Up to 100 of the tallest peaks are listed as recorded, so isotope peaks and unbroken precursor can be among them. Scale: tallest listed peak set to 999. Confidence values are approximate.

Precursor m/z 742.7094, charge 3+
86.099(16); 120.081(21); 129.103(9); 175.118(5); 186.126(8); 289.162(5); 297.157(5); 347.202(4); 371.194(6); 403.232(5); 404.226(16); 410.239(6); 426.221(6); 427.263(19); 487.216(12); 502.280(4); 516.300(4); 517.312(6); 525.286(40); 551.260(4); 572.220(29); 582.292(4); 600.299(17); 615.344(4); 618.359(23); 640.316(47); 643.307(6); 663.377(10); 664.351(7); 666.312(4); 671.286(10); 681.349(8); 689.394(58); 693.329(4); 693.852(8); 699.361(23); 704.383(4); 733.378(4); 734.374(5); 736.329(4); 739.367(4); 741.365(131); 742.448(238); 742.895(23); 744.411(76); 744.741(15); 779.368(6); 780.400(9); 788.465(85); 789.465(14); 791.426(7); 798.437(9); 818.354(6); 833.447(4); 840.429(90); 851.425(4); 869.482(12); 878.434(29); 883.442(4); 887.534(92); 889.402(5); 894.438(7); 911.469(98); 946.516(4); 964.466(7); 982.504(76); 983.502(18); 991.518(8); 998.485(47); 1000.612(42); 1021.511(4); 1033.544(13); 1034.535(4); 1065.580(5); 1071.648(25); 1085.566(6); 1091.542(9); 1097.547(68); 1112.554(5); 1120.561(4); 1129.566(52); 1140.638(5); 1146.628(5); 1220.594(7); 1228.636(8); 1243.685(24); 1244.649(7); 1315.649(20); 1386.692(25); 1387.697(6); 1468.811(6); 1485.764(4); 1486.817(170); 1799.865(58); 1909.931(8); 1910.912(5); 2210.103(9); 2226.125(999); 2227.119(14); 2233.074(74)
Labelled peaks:
y1	175.118
y2	289.162
y3	426.221
y4	525.286
y5	640.316
y7	840.429
y8	911.469
y9	982.504
y10	1129.566
y11	1228.636
y16	1799.865
y17(2+)	964.466
y17(3+)	643.307
b2	186.126
b4	427.263
b8	883.442
b9	998.485
b10	1097.547
b12	1315.649
b13	1386.692
b13(2+)	693.852
b14	1485.764
b16(2+)	851.425
y8-NH3	894.438
y10-NH3	1112.554
y17-H2O	1909.931
b4-NH3	410.239
b14-H2O(2+)	734.374
p	2226.125
int(PTEED)	572.220
int(PTEEDV)	671.286
imm. L/I	86.099
imm. F	120.081
y9 13C	983.502
b13 13C	1387.697
p 13C	2227.119
Proposed peptide: GKLQPTEEDVFAAVTDVHNR 90%
Elemental formula: C96H152N28O33; Calculated monoisotopic mass: 2225.1077 Da; Matched intensity: 56%; Bond coverage: 15 of 19; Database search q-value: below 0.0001; Observed mass: 2225.106 Da; Residues the ladder does not order: G1-K2, P5-E8
Likely also present: EIPLSDAALQTVTK [z=2] - y9 946.516, y10 1033.544, y11 1146.628, y12 1243.685

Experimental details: Derived from Pseudomonas fluorescens. Pseudomonas fluorescens isolates from an apple packhouse that inhibit Listeria on solid media were profiled by whole-cell lysate proteomics to compare secretion system proteins, especially the type VI secretion system, among strains. Four strains were analysed. Sample conditions: material: cells; medium: BHI broth; time: 24 h growth; extract: whole-cell lysate, tryptic digest. Peptides were produced with trypsin as the protease. Run on TripleTOF 6600.